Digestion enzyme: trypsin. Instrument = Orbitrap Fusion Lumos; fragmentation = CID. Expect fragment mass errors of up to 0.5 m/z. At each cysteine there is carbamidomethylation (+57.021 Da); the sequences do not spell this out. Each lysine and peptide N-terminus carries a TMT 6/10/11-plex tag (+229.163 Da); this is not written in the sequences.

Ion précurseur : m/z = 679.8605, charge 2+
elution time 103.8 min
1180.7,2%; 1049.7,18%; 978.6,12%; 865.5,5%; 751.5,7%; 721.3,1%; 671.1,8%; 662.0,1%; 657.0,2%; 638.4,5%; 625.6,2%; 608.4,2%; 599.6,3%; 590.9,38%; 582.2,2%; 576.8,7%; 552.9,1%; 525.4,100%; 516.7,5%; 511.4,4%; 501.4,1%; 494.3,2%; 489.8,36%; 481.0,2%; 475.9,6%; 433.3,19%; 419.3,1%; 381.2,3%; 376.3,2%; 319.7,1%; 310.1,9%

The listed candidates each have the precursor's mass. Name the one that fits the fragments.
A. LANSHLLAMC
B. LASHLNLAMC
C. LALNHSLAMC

Answer: B
How many b and y ions does each candidate match? 12 for A, 17 for B and 11 for C.

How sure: 99%
Fragment assignments:
310.1  y2
376.3  b5^2
381.2  y3
433.3  b6^2
489.8  b7^2
494.3  y4
501.4  b3
525.4  b8^2
590.9  b9^2
608.4  y5
638.4  b4
671.1  parent-H2O^2
751.5  b5
865.5  b6
978.6  b7
1049.7  b8
1180.7  b9